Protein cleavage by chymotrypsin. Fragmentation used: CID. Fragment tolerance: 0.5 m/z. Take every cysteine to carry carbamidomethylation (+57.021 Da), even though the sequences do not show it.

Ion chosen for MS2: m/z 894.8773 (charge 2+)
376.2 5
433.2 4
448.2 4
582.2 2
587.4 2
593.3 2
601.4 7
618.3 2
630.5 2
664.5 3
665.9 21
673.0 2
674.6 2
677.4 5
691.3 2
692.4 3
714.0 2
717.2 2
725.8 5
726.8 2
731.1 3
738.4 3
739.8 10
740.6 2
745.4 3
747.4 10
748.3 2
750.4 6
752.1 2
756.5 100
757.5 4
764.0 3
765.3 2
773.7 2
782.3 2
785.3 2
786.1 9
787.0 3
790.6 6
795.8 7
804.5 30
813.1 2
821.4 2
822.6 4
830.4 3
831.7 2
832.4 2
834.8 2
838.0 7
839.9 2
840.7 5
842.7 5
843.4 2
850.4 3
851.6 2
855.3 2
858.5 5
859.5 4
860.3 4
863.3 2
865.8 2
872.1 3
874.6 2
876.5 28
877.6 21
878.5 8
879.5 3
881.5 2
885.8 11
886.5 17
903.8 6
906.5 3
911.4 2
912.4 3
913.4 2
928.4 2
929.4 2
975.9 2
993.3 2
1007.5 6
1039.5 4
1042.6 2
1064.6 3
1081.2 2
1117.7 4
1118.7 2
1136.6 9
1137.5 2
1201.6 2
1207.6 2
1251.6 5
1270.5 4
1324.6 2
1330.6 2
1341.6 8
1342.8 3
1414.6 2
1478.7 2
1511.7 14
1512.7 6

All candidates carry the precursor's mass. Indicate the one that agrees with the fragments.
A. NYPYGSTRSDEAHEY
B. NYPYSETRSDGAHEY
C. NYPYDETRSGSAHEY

Best fit: C
The b and y ions that match come to 12 for A, 13 for B and 17 for C.

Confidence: 99%
Fragment assignments: 448.2 y3, 739.8 b13++, 747.4 y13-H2O++, 750.4 y7, 756.5 y13++, 804.5 b14++, 838.0 y14++, 885.8 prec-H2O++, 906.5 y8, 1007.5 y9, 1039.5 b8, 1136.6 y10, 1137.5 y10 isotope, 1251.6 y11, 1270.5 b11, 1341.6 b12, 1342.8 b12 isotope, 1511.7 y13, 1512.7 y13 isotope